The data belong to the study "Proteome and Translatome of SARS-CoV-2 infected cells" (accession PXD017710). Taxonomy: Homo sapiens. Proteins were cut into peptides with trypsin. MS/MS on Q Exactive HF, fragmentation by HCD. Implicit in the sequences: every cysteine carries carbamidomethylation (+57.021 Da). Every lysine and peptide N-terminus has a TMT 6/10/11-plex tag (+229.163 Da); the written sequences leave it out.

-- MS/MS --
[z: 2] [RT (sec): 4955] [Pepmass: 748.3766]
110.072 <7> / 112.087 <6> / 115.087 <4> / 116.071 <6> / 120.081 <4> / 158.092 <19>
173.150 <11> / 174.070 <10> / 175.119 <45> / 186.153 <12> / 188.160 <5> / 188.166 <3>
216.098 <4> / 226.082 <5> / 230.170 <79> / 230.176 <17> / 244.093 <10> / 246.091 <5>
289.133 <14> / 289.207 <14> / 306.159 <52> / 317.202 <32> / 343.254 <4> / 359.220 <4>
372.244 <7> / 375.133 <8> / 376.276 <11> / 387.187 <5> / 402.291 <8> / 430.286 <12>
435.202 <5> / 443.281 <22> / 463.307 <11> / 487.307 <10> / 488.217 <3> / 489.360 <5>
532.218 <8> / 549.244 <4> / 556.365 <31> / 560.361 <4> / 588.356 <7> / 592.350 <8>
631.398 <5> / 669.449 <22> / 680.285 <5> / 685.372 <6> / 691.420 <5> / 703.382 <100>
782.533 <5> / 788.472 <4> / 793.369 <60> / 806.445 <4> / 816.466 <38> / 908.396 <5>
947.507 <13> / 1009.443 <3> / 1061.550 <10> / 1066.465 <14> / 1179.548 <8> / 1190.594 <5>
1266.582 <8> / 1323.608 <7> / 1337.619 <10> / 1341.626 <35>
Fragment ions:
m/z 703.38: b5
m/z 230.17: tag ion
m/z 793.37: y6
m/z 306.16: y2
m/z 175.12: y1
m/z 816.47: b6
m/z 317.20: b1
m/z 158.09: y1-NH3
m/z 289.21: a1
m/z 1066.47: y9
m/z 289.13: y2-NH3
m/z 947.51: b7
m/z 430.29: b2
m/z 1061.55: b8
m/z 244.09: NE internal
m/z 487.31: b3
m/z 402.29: a2
m/z 532.22: y4-NH3
m/z 375.13: MNE internal
m/z 1179.55: y10
m/z 588.36: b4
m/z 112.09: imm(R-NH3)
m/z 685.37: b5-H2O
m/z 246.09: MN internal
m/z 226.08: NE-H2O internal
m/z 680.29: y5
m/z 1190.59: b9
m/z 908.40: y7
m/z 387.19: LGTD internal
m/z 435.20: y3
m/z 549.24: y4
m/z 788.47: a6
m/z 216.10: NE-CO internal
m/z 560.36: a4
m/z 488.22: LMNE internal
m/z 1009.44: y8
Candidate peptides:
#1 SLGTDLMNEMR: 99%
Calculated monoisotopic mass: 1494.7373 Da; Mass error: +0.9 ppm; Share of listed intensity explained: 69%; Cleavages seen: 10 of 10; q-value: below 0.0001; Protein match: Integrin beta-1 (ITGB1, P05556); Protein positions: 164-174; Taxon: Homo sapiens; Precursor neutral mass: 1494.739 Da